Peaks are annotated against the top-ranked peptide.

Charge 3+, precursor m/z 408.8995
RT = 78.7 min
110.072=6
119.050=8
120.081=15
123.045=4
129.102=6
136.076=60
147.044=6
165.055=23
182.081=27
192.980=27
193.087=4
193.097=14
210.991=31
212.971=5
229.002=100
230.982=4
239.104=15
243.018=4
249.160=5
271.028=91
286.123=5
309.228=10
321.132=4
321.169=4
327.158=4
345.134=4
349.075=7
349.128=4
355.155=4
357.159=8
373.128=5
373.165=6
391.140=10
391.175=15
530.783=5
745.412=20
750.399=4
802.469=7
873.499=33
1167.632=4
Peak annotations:
182.081	y1 +Y
239.104	y2 +G
129.102	b2(2+) +KK
802.469	b7
873.499	b8 +A
286.123	int(PGM)
357.159	int(PGMA)
120.081	Imm-F
136.076	Imm-Y
Putative IDs:
#1 KKFLPGMAIGY (0.99)
PTMs: none | Formula: C59H93N13O13S | Calculated mass: 1223.6737 Da | Precursor mass error: +2.5 ppm | Source protein: Spermidine synthase (SRM, P19623) | Measured neutral mass: 1223.677 Da | Order not fixed by the main ion series: F3-M7

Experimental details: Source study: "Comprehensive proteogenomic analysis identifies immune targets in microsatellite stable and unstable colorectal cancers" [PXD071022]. The sample was taken from Homo sapiens. Conditions of this sample: material: primary tumor tissue (colon); clinical group: colorectal adenocarcinoma; extract: HLA class I peptides (W6/32 immunoprecipitation). The spectra come from peptides that were not subjected to protease digestion. Which instrument? Orbitrap Ascend.